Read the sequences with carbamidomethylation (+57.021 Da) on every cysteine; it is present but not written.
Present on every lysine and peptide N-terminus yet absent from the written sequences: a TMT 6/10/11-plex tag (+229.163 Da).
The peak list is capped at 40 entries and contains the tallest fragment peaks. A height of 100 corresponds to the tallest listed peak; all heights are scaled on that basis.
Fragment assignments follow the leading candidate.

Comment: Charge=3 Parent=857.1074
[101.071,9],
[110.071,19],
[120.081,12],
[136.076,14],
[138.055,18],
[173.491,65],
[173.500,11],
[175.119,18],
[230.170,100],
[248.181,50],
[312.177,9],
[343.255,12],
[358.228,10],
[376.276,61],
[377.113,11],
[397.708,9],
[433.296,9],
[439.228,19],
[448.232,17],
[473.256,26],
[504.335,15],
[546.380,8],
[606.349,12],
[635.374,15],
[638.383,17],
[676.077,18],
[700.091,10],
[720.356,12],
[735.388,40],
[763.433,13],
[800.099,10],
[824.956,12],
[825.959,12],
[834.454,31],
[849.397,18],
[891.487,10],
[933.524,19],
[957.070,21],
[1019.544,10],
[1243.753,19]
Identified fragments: 376.276 y1 +K; 504.335 y2 +Q; 635.374 y3 +M; 763.433 y4 +Q; 891.487 y5 +Q; 1019.544 y6 +Q; 606.349 b4; 735.388 b5 +E; 834.454 b6 +V; 933.524 b7 +V; 377.113 int NM[Oxidation]D; 101.071 immonium Q; 136.076 immonium Y; 230.170 cleaved tag
Candidate: GGYVEVVNM[Oxidation]DAAVQQQMQK (prob. 99%)
Modifications: oxidation on M9; Calculated mass: 2568.3082 Da; Matched intensity: 44%; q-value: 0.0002; Source protein: Alanine aminotransferase 1 (PPP1R16A, A0A287BMB4); Taxon: Sus scrofa; Observed mass: 2568.300 Da; Residues whose order the peaks leave open: G1-V4, N8-V13

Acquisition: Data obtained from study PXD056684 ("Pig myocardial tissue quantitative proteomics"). Sample from Sus scrofa domesticus. Recorded for this sample: strain: Large White; material: myocardial tissue. The sample was digested using trypsin. Spectra from Orbitrap Fusion, fragmentation method HCD.